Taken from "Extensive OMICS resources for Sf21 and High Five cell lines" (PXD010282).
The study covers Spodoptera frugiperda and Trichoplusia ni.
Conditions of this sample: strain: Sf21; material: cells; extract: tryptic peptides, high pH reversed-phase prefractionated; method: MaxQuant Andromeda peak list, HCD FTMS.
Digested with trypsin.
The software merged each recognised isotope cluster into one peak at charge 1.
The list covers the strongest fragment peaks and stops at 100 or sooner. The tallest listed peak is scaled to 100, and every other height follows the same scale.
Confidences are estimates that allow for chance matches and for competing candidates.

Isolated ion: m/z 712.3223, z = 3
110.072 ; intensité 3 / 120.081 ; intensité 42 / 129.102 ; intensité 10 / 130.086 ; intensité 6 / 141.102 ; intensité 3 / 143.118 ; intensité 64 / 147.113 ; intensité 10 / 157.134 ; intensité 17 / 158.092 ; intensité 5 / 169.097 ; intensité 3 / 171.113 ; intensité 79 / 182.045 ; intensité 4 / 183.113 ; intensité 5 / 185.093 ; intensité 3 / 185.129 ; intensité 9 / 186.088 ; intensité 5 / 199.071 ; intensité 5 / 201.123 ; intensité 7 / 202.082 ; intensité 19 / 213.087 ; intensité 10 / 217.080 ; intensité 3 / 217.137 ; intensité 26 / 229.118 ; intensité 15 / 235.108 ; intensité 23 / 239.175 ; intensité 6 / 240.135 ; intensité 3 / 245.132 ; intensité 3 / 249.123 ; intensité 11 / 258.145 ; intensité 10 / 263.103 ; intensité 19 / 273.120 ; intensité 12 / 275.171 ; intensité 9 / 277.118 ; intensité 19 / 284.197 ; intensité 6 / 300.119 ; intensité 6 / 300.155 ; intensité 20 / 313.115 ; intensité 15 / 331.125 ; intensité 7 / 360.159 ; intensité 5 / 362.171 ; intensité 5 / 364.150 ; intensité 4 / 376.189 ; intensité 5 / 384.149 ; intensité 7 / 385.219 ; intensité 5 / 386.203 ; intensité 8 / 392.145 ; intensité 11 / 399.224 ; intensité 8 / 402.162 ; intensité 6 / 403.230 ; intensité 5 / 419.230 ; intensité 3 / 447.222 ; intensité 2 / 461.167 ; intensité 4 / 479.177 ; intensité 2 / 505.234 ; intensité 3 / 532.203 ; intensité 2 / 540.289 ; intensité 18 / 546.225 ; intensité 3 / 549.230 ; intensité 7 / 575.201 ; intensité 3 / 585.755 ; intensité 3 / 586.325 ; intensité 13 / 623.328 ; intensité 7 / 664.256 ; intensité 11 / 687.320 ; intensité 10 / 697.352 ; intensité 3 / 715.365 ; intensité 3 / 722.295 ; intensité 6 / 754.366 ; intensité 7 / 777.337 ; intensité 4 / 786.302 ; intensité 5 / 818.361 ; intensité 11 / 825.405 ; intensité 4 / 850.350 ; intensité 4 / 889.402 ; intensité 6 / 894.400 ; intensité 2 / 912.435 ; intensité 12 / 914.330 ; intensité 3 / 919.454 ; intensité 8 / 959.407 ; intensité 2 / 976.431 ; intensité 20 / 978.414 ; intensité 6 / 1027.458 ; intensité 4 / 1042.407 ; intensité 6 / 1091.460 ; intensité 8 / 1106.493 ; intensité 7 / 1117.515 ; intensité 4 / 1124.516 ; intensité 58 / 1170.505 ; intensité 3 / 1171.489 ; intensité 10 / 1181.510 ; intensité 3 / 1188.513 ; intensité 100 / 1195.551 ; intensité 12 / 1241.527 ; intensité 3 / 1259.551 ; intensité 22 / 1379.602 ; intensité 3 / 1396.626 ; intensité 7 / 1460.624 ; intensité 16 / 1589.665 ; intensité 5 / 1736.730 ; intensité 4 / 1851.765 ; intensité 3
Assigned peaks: [(147.113, "y1 +K"), (275.171, "y2 +Q"), (403.230, "y3 +Q"), (540.289, "y4 +H"), (687.320, "y5 +M(+15.99)"), (818.361, "y6 +M"), (889.402, "y7 +A"), (976.431, "y8 +S"), (1091.460, "y9 +D"), (1188.513, "y10 +P"), (1259.551, "y11 +A"), (1460.624, "y13 +SN"), (1589.665, "y14 +E"), (1736.730, "y15 +F"), (1851.765, "y16 +D"), (171.113, "b2 +VA"), (284.197, "b3 +L"), (399.224, "b4 +D"), (129.102, "y1-H2O"), (130.086, "y1-NH3"), (258.145, "y2-NH3"), (385.219, "y3-H2O"), (386.203, "y3-NH3"), (623.328, "y5-CH4SO"), (754.366, "y6-CH4SO"), (825.405, "y7-CH4SO"), (912.435, "y8-CH4SO"), (959.407, "y8-NH3"), (1027.458, "y9-CH4SO"), (1124.516, "y10-CH4SO"), (1170.505, "y10-H2O"), (1171.489, "y10-NH3"), (585.755, "y10-H2O^2"), (1195.551, "y11-CH4SO"), (1396.626, "y13-CH4SO"), (143.118, "a2"), (141.102, "int. AP-CO"), (157.134, "int. AL-CO"), (158.092, "int. NA-CO"), (169.097, "int. AP"), (185.093, "int. PD-CO"), (185.129, "int. AL"), (186.088, "int. NA"), (199.071, "int. ES-H2O"), (201.123, "int. LD-CO"), (202.082, "int. SN"), (213.087, "int. PD"), (217.080, "int. ES"), (229.118, "int. LD"), (235.108, "int. DF-CO"), (249.123, "int. FE-CO"), (263.103, "int. DF"), (273.120, "int. SNA"), (277.118, "int. FE"), (300.119, "int. PDS"), (300.155, "int. ALD"), (313.115, "int. ESN-H2O"), (331.125, "int. ESN"), (364.150, "int. FES"), (376.189, "int. LDF"), (392.145, "int. DFE"), (402.162, "int. ESNA"), (447.222, "int. ALDF"), (479.177, "int. DFES"), (505.234, "int. LDFE"), (110.072, "immonium H"), (120.081, "immonium F")]
Best candidate: VALDFESNAPDSAMM(+15.99)HQQK
Certainty: favoured
Next best: VALDFESNAPDSAM(+15.99)MHQQK [outside chance]
Source protein: Caspase-1 (P89116)
Location: 260-278